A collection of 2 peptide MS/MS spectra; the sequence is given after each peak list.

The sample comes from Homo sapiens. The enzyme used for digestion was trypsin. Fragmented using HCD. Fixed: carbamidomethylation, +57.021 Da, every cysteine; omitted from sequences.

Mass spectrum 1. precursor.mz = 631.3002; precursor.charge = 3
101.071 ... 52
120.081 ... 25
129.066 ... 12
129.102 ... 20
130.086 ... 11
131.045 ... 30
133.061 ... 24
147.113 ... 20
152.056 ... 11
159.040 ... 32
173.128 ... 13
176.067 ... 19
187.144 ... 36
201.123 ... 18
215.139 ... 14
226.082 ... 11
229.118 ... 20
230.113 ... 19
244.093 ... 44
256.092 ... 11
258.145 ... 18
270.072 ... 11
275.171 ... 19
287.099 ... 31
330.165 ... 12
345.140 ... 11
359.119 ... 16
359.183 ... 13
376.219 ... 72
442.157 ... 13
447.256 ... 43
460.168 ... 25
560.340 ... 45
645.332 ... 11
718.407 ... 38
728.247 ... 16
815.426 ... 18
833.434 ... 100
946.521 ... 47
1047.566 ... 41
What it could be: {"(+43.01)-DQTDDQVTIDSALATQK": 0.99}
Mods: carbamylation on the N-terminus
Chemical formula: C76H126N22O34
Explained peaks: imm. Q = 101.07; y1-H2O = 129.10; y1-NH3 = 130.09; a1 = 131.05; y1 = 147.11; b1 = 159.04; internal VT-CO = 173.13; internal TI-CO = 187.14; internal VT = 201.12; internal TI = 215.14; internal ID = 229.12; internal QT = 230.11; internal DQ = 244.09; y2-NH3 = 258.15; b2-NH3 = 270.07; y2 = 275.17; b2 = 287.10; internal TID = 330.17; internal QTD = 345.14; internal DDQ = 359.12; y3 = 376.22; y4 = 447.26; internal QTDD = 460.17; y5 = 560.34; y7 = 718.41; b6-H2O = 728.25; y8-H2O = 815.43; y8 = 833.43; y9 = 946.52; y10 = 1047.57

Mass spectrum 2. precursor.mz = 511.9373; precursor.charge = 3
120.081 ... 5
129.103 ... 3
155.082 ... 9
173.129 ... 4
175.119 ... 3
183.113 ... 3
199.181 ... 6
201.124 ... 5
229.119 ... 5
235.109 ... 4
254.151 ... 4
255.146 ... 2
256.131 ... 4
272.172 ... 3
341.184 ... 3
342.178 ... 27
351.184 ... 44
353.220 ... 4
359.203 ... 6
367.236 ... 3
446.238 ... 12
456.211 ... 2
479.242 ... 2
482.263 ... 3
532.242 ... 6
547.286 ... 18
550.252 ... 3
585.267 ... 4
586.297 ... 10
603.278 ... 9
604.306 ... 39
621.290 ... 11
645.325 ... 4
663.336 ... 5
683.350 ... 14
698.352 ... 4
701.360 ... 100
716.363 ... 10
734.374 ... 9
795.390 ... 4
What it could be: {"IDFSSIAVPGTSSPR": 0.99}
Mods: none
Chemical formula: C67H108N18O23
Explained peaks: imm. F = 120.08; internal PG = 155.08; y1 = 175.12; a2 = 201.12; b2 = 229.12; internal FS = 235.11; internal VPG = 254.15; y2-NH3 = 255.15; internal PGT = 256.13; y2 = 272.17; y3-NH3 = 342.18; y7²⁺ = 351.18; y3 = 359.20; y4 = 446.24; b5-H2O = 532.24; y5 = 547.29; b5 = 550.25; y6-H2O = 586.30; y6 = 604.31; b6-H2O = 645.33; b6 = 663.34; y7-H2O = 683.35; y7 = 701.36; b7-H2O = 716.36; b7 = 734.37